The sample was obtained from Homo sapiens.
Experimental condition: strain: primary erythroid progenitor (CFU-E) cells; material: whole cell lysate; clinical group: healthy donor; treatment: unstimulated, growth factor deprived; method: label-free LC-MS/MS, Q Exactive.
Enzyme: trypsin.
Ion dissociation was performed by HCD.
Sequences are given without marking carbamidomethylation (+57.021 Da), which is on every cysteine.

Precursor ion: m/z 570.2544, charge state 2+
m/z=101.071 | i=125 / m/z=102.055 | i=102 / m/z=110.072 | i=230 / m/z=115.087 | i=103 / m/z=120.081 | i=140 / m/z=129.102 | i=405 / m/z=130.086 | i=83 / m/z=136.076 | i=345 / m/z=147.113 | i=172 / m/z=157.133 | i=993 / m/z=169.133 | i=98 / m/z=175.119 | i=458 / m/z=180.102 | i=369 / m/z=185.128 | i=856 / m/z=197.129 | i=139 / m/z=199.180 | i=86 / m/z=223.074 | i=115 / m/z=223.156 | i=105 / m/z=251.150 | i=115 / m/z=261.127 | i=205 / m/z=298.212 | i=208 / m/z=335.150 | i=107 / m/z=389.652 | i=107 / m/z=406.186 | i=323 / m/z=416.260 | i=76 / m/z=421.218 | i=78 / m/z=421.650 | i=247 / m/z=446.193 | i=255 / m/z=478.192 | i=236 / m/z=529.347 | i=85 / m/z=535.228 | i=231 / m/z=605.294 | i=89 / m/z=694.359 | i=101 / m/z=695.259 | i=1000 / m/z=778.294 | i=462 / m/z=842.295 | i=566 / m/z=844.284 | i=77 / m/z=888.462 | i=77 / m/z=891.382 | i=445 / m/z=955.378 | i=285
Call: ALLM(ox)CEACR
Match confidence: firm, 99%
Formula: C44H78N14O15S3
Mass error: +0.8 ppm
Matched intensity: 69%
Bond coverage: 7 of 8
Protein match: Replication factor C subunit 3 (RFC3, P40938)
Neutral mass: 1138.494 Da
Interpreted peaks:
y1	175.119
y2	335.150
y3	406.186
y4	535.228
y5	695.259
y6	842.295
y6^2+	421.650
y7	955.378
y7^2+	478.192
b2	185.128
b3	298.212
y6-64	778.294
y6-64^2+	389.652
y7-64	891.382
y7-64^2+	446.193
a2	157.133
internal-LM(ox)	261.127
Imm-E	102.055